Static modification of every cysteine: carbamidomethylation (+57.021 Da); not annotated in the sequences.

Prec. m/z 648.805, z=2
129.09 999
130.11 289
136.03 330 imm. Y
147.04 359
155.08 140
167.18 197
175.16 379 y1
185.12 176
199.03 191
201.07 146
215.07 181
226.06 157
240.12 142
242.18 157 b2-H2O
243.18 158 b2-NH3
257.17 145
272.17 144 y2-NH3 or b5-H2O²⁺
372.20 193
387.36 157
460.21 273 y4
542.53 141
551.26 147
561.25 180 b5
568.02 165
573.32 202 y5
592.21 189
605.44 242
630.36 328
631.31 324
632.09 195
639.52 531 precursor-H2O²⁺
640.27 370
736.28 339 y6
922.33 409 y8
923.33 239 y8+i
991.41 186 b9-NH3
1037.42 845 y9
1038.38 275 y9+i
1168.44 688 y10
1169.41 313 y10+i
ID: KMDGEYLGNNR
P(correct): 0.99
Alternatives: n/a
Mods: none
Elemental formula: C53H85N17O19S
Calculated monoisotopic mass: 1295.5928 Da
Intensity explained: 50%
Bond coverage: 7 of 10
Protein match: Msx2-interacting protein (SPEN, Q96T58)
Residues: 495-505
Protein's organism: Homo sapiens
Neutral mass: 1295.595 Da

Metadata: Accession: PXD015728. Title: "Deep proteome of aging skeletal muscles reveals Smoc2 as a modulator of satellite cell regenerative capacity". This sample is of Homo sapiens origin. The protease here was trypsin. Which instrument? Orbitrap Fusion Lumos. Fragment m/z values are accurate only to about 0.5.